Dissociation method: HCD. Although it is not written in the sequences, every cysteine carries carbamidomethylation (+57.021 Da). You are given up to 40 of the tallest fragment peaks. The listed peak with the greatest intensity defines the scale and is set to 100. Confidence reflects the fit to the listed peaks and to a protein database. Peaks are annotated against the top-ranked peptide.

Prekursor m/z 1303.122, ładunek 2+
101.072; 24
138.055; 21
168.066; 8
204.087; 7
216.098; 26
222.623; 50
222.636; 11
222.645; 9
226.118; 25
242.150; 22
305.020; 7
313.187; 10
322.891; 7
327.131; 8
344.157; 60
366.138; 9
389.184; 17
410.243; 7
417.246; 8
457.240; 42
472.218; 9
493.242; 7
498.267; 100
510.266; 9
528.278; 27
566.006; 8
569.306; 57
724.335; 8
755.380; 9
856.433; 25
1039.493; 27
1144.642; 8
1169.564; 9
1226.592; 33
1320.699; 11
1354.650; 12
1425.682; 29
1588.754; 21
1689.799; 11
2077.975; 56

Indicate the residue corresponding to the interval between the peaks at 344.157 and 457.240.
The separation is 113.083, consistent with leucine or isoleucine (L/I) at residue mass 113.084.

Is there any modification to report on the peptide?
No, none.

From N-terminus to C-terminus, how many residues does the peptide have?
The peptide has 23 residues.

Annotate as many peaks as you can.
y4 at 498.27, b3 at 344.16, y5 at 569.31, y18 at 2077.98, b4 at 457.24, y11 at 1226.59, y13 at 1425.68, y18++ at 1039.49, b5 at 528.28, b2 at 216.10, y7 at 856.43, int(PQ) at 226.12, imm Q at 101.07, int(QL) at 242.15, y14 at 1588.75, int(PQY) at 389.18, y12 at 1354.65, y15 at 1689.80, int(QLA) at 313.19, y10 at 1169.56, b5-H2O at 510.27, y6 at 755.38, b3-NH3 at 327.13, int(PQYTYA) at 724.34, int(QLAP) at 410.24

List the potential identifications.
SQQLAPQYTYAQGGQQTWAPERP
Assignment confidence: confident
Other candidates: none in contention

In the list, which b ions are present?
b2, b3, b4 and b5.

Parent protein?
Filamin-A (FLNA, P21333), residues 1754 to 1776.

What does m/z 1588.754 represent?
For m/z 1588.754, the assignment is y14: the last 14 residues (YAQGGQQTWAPERP), charge 1+.